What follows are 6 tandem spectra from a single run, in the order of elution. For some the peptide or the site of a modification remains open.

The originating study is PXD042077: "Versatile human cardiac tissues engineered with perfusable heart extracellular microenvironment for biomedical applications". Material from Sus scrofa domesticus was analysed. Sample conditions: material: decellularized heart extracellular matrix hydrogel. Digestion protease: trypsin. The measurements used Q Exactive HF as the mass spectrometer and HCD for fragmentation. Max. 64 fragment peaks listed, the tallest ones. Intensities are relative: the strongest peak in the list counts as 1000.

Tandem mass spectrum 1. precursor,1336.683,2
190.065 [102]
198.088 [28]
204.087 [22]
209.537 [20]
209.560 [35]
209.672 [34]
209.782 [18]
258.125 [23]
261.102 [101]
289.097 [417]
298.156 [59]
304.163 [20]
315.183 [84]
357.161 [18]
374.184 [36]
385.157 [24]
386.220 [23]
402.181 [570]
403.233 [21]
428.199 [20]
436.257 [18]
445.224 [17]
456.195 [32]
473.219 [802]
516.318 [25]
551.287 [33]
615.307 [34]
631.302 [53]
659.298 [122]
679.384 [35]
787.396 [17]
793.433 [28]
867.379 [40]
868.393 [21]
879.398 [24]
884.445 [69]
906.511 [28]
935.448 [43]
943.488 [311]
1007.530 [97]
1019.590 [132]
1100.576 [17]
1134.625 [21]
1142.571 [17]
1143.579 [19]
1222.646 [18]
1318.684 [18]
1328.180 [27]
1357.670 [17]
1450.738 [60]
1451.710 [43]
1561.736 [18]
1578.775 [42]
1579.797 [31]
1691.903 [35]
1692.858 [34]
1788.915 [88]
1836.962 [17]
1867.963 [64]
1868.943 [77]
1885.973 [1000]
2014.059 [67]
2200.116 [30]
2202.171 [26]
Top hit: (+57.02)-C(+57.02)ALAWKPPLQDGGSDIINYIVER
How sure: medium, 75%
Other candidates: nothing close
What each peak is:
190.065 [102] "a1"
198.088 [28] "unknown"
204.087 [22] "unknown"
209.537 [20] "unknown"
209.560 [35] "unknown"
209.672 [34] "unknown"
209.782 [18] "unknown"
258.125 [23] "int AW"
261.102 [101] "a2"
289.097 [417] "b2"
298.156 [59] "unknown"
304.163 [20] "y2"
315.183 [84] "int WK"
357.161 [18] "unknown"
374.184 [36] "a3"
385.157 [24] "unknown"
386.220 [23] "int AWK"
402.181 [570] "b3"
403.233 [21] "y3"
428.199 [20] "unknown"
436.257 [18] "int PPLQ"
445.224 [17] "a4"
456.195 [32] "unknown"
473.219 [802] "b4"
516.318 [25] "y4"
551.287 [33] "int PPLQD"
615.307 [34] "unknown"
631.302 [53] "a5"
659.298 [122] "b5"
679.384 [35] "y5"
787.396 [17] "b6"
793.433 [28] "y6"
867.379 [40] "unknown"
868.393 [21] "unknown"
879.398 [24] "unknown"
884.445 [69] "b7"
906.511 [28] "y7"
935.448 [43] "unknown"
943.488 [311] "y17++"
1007.530 [97] "y18++"
1019.590 [132] "y8"
1100.576 [17] "y19++"
1134.625 [21] "y9"
1142.571 [17] "unknown"
1143.579 [19] "unknown"
1222.646 [18] "b10"
1318.684 [18] "y12-NH3"
1328.180 [27] "precursor-NH3++"
1357.670 [17] "unknown"
1450.738 [60] "y13"
1451.710 [43] "b13"
1561.736 [18] "y14-NH3"
1578.775 [42] "y14"
1579.797 [31] "unknown"
1691.903 [35] "unknown"
1692.858 [34] "unknown"
1788.915 [88] "y16"
1836.962 [17] "unknown"
1867.963 [64] "y17-H2O"
1868.943 [77] "y17-NH3"
1885.973 [1000] "y17"
2014.059 [67] "y18"
2200.116 [30] "y19"
2202.171 [26] "unknown"

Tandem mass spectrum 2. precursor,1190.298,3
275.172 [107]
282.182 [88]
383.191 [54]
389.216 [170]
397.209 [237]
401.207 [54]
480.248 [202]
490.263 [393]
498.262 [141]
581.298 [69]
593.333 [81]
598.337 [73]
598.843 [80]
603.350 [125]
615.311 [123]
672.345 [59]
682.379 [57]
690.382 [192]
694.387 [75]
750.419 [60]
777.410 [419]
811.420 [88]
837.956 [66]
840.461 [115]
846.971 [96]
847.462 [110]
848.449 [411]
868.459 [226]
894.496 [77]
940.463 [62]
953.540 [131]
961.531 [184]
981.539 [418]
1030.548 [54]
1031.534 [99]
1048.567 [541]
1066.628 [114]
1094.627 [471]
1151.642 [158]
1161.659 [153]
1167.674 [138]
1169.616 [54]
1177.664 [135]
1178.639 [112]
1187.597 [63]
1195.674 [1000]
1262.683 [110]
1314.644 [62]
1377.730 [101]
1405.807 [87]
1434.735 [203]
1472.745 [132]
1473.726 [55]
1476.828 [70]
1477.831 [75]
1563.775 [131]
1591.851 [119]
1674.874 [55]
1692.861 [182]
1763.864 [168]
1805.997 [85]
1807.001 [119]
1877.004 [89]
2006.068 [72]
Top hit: no peptide assigned

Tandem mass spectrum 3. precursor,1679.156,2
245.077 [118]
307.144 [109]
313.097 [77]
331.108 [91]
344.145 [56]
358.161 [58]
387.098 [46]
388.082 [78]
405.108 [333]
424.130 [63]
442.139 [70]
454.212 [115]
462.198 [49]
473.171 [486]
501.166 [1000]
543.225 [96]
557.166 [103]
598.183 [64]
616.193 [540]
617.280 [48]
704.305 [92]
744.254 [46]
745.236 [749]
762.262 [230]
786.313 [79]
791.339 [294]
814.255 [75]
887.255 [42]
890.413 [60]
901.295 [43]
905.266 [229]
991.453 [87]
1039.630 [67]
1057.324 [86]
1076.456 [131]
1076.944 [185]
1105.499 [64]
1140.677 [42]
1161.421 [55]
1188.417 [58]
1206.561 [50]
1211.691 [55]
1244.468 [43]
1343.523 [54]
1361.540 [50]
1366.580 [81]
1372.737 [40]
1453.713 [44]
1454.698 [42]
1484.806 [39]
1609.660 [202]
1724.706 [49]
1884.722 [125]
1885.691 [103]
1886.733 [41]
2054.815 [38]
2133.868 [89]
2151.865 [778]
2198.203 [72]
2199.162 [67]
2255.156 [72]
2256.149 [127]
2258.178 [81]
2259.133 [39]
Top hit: C(+39.99)EDIDEC(+57.02)STIPGIC(+57.02)DGGEC(+57.02)TNTVSSYFC(+57.02)K
How sure: medium, 70%
Other candidates: nothing close
What each peak is:
245.077 [118] "int ED"
307.144 [109] "y2"
313.097 [77] "unknown"
331.108 [91] "unknown"
344.145 [56] "int DID"
358.161 [58] "int EDI"
387.098 [46] "int DEC(+57.02)-H2O"
388.082 [78] "b3"
405.108 [333] "int DEC(+57.02)"
424.130 [63] "unknown"
442.139 [70] "unknown"
454.212 [115] "y3"
462.198 [49] "unknown"
473.171 [486] "a4"
501.166 [1000] "b4"
543.225 [96] "int PGIC(+57.02)D"
557.166 [103] "unknown"
598.183 [64] "b5-H2O"
616.193 [540] "b5"
617.280 [48] "y4"
704.305 [92] "y5"
744.254 [46] "unknown"
745.236 [749] "b6"
762.262 [230] "unknown"
786.313 [79] "unknown"
791.339 [294] "y6"
814.255 [75] "unknown"
887.255 [42] "b7-H2O"
890.413 [60] "y7"
901.295 [43] "unknown"
905.266 [229] "b7"
991.453 [87] "y8"
1039.630 [67] "unknown"
1057.324 [86] "unknown"
1076.456 [131] "y19++"
1076.944 [185] "unknown"
1105.499 [64] "y9"
1140.677 [42] "unknown"
1161.421 [55] "unknown"
1188.417 [58] "b10-H2O"
1206.561 [50] "y10"
1211.691 [55] "unknown"
1244.468 [43] "unknown"
1343.523 [54] "unknown"
1361.540 [50] "unknown"
1366.580 [81] "y11"
1372.737 [40] "unknown"
1453.713 [44] "unknown"
1454.698 [42] "unknown"
1484.806 [39] "unknown"
1609.660 [202] "y14"
1724.706 [49] "y15"
1884.722 [125] "y16"
1885.691 [103] "unknown"
1886.733 [41] "unknown"
2054.815 [38] "y18"
2133.868 [89] "y19-H2O"
2151.865 [778] "y19"
2198.203 [72] "unknown"
2199.162 [67] "unknown"
2255.156 [72] "unknown"
2256.149 [127] "unknown"
2258.178 [81] "unknown"
2259.133 [39] "unknown"

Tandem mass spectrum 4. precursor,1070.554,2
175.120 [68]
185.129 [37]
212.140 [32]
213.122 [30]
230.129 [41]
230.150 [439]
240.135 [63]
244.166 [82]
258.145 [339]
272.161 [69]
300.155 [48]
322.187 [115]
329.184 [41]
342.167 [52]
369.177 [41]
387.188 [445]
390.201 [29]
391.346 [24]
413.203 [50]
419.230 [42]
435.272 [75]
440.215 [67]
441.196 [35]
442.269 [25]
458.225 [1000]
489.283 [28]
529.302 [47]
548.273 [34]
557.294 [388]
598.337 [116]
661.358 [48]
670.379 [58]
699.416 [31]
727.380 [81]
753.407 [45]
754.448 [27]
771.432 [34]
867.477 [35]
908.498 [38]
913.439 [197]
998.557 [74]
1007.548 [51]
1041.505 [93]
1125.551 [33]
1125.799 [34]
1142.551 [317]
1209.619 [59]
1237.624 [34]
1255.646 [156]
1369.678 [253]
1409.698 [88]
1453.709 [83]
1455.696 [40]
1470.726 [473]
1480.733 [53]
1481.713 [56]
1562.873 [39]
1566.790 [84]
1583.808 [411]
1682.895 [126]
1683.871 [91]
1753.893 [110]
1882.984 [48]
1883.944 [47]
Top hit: (+57.02)-SLEAVITNLTQGEEYLFR
How sure: medium, 70%
Other candidates: nothing close
What each peak is:
175.120 [68] "y1"
185.129 [37] "unknown"
212.140 [32] "unknown"
213.122 [30] "unknown"
230.129 [41] "unknown"
230.150 [439] "a2"
240.135 [63] "b2-H2O"
244.166 [82] "unknown"
258.145 [339] "b2"
272.161 [69] "unknown"
300.155 [48] "int EAV"
322.187 [115] "y2"
329.184 [41] "int ITN"
342.167 [52] "unknown"
369.177 [41] "b3-H2O"
387.188 [445] "b3"
390.201 [29] "unknown"
391.346 [24] "unknown"
413.203 [50] "unknown"
419.230 [42] "unknown"
435.272 [75] "y3"
440.215 [67] "b4-H2O"
441.196 [35] "unknown"
442.269 [25] "int ITNL"
458.225 [1000] "b4"
489.283 [28] "unknown"
529.302 [47] "a5"
548.273 [34] "unknown"
557.294 [388] "b5"
598.337 [116] "y4"
661.358 [48] "unknown"
670.379 [58] "b6"
699.416 [31] "unknown"
727.380 [81] "y5"
753.407 [45] "unknown"
754.448 [27] "unknown"
771.432 [34] "b7"
867.477 [35] "unknown"
908.498 [38] "unknown"
913.439 [197] "y7"
998.557 [74] "b9"
1007.548 [51] "unknown"
1041.505 [93] "y8"
1125.551 [33] "unknown"
1125.799 [34] "unknown"
1142.551 [317] "y9"
1209.619 [59] "unknown"
1237.624 [34] "y10-H2O"
1255.646 [156] "y10"
1369.678 [253] "y11"
1409.698 [88] "unknown"
1453.709 [83] "y12-NH3"
1455.696 [40] "unknown"
1470.726 [473] "y12"
1480.733 [53] "unknown"
1481.713 [56] "unknown"
1562.873 [39] "unknown"
1566.790 [84] "y13-NH3"
1583.808 [411] "y13"
1682.895 [126] "y14"
1683.871 [91] "unknown"
1753.893 [110] "unknown"
1882.984 [48] "unknown"
1883.944 [47] "unknown"

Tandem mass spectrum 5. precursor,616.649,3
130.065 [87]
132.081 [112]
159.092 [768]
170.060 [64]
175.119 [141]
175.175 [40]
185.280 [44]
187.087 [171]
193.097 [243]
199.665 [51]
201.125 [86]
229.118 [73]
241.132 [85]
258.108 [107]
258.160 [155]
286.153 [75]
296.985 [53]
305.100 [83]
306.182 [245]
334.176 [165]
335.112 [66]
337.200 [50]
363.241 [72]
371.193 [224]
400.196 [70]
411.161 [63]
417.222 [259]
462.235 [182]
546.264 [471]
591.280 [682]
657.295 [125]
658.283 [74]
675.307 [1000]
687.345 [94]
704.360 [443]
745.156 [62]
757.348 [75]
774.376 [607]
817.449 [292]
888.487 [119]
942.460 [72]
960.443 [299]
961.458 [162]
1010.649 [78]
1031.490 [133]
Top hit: (+57.02)-YLQELLAWVEENQR
How sure: medium, 75%
Other candidates: nothing close
What each peak is:
130.065 [87] "unknown"
132.081 [112] "unknown"
159.092 [768] "imm(W)"
170.060 [64] "unknown"
175.119 [141] "y1"
175.175 [40] "unknown"
185.280 [44] "unknown"
187.087 [171] "unknown"
193.097 [243] "a1"
199.665 [51] "unknown"
201.125 [86] "int VE-CO"
229.118 [73] "int VE"
241.132 [85] "unknown"
258.108 [107] "int QE"
258.160 [155] "unknown"
286.153 [75] "y2-NH3"
296.985 [53] "unknown"
305.100 [83] "unknown"
306.182 [245] "a2"
334.176 [165] "b2"
335.112 [66] "unknown"
337.200 [50] "unknown"
363.241 [72] "unknown"
371.193 [224] "int LQE"
400.196 [70] "y3-NH3"
411.161 [63] "unknown"
417.222 [259] "y3"
462.235 [182] "b3"
546.264 [471] "y4"
591.280 [682] "b4"
657.295 [125] "y5-H2O"
658.283 [74] "y5-NH3"
675.307 [1000] "y5"
687.345 [94] "b5-NH3"
704.360 [443] "b5"
745.156 [62] "unknown"
757.348 [75] "y6-NH3"
774.376 [607] "y6"
817.449 [292] "b6"
888.487 [119] "b7"
942.460 [72] "unknown"
960.443 [299] "y7"
961.458 [162] "unknown"
1010.649 [78] "unknown"
1031.490 [133] "y8"

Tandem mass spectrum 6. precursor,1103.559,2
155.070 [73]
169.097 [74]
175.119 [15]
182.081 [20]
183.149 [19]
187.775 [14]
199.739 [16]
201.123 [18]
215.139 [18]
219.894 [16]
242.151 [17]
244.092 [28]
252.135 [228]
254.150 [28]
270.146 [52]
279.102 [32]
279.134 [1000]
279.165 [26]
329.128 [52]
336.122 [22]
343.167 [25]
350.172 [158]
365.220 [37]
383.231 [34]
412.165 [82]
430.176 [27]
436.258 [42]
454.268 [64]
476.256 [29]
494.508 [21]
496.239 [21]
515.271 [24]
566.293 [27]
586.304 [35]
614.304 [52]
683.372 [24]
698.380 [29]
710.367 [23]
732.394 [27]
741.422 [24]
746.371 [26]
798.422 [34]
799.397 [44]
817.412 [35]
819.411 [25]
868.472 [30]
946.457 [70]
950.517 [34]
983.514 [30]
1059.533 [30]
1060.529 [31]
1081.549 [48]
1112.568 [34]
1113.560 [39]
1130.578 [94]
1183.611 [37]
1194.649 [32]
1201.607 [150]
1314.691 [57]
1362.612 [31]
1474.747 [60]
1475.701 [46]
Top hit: FGEGLLEAELAALC(+57.02)PATLAPY
How sure: high, 99%
Other candidates: nothing close
Formula: C101H156N22O31S
Protein match: Heat shock protein beta-6 (HSPB6, A0A4X1TIY7)
Position in protein: 33-53
Cleavage: one end was not made by the enzyme
Order taken from the database: F1-E7, P15-L18
What each peak is:
155.070 [73] "unknown"
169.097 [74] "int PA"
175.119 [15] "unknown"
182.081 [20] "y1"
183.149 [19] "unknown"
187.775 [14] "unknown"
199.739 [16] "unknown"
201.123 [18] "unknown"
215.139 [18] "int TL"
219.894 [16] "unknown"
242.151 [17] "unknown"
244.092 [28] "int GEG"
252.135 [228] "int PAT-H2O"
254.150 [28] "unknown"
270.146 [52] "int PAT"
279.102 [32] "unknown"
279.134 [1000] "y2"
279.165 [26] "unknown"
329.128 [52] "int C(+57.02)PA"
336.122 [22] "unknown"
343.167 [25] "unknown"
350.172 [158] "y3"
365.220 [37] "unknown"
383.231 [34] "int PATL"
412.165 [82] "unknown"
430.176 [27] "int C(+57.02)PAT"
436.258 [42] "unknown"
454.268 [64] "int PATLA"
476.256 [29] "unknown"
494.508 [21] "unknown"
496.239 [21] "unknown"
515.271 [24] "unknown"
566.293 [27] "unknown"
586.304 [35] "unknown"
614.304 [52] "unknown"
683.372 [24] "unknown"
698.380 [29] "unknown"
710.367 [23] "unknown"
732.394 [27] "y7"
741.422 [24] "unknown"
746.371 [26] "b7"
798.422 [34] "unknown"
799.397 [44] "b8-H2O"
817.412 [35] "b8"
819.411 [25] "unknown"
868.472 [30] "unknown"
946.457 [70] "b9"
950.517 [34] "unknown"
983.514 [30] "unknown"
1059.533 [30] "b10"
1060.529 [31] "b10 iso1"
1081.549 [48] "unknown"
1112.568 [34] "b11-H2O"
1113.560 [39] "unknown"
1130.578 [94] "b11"
1183.611 [37] "b12-H2O"
1194.649 [32] "unknown"
1201.607 [150] "b12"
1314.691 [57] "b13"
1362.612 [31] "unknown"
1474.747 [60] "b14"
1475.701 [46] "unknown"